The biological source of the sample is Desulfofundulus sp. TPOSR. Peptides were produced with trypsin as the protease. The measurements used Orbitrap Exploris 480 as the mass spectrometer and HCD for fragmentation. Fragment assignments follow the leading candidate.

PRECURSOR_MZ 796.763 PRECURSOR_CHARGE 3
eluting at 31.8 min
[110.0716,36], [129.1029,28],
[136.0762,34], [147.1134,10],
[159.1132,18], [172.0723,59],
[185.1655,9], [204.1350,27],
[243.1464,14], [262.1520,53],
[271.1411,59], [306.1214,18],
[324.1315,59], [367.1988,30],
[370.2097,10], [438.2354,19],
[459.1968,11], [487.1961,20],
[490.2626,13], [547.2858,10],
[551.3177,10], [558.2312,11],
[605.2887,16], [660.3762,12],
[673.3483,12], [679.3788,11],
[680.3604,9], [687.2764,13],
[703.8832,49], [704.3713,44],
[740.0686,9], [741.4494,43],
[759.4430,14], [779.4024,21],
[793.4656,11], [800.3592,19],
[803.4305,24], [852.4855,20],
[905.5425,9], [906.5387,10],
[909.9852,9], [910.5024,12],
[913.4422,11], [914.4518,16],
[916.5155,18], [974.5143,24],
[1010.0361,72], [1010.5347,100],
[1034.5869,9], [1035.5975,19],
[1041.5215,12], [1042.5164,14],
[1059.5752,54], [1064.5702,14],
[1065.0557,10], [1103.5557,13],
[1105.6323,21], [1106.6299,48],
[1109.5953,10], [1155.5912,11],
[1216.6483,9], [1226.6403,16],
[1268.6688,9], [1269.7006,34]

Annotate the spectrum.
y2 +SR at 262.1520 | y4 +LD at 490.2626 | y5 +D at 605.2887 | y6 +V at 704.3713 | y7 +V at 803.4305 | y8 +L at 916.5155 | y15 2+ at 852.4855 | y16 2+ +D at 909.9852 | y17 2+ +E at 974.5143 | y18 2+ +A at 1010.0361 | y19 2+ +V at 1059.5752 | b2 +GN at 172.0723 | b3 +V at 271.1411 | b4 +V at 370.2097 | b11-H2O at 1155.5912 | a3 at 243.1464 | y18 2+ isotope at 1010.5347

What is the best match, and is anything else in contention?
GNVVAEDFRGKEGLLVVDLDSR
ID confidence: secure, 99%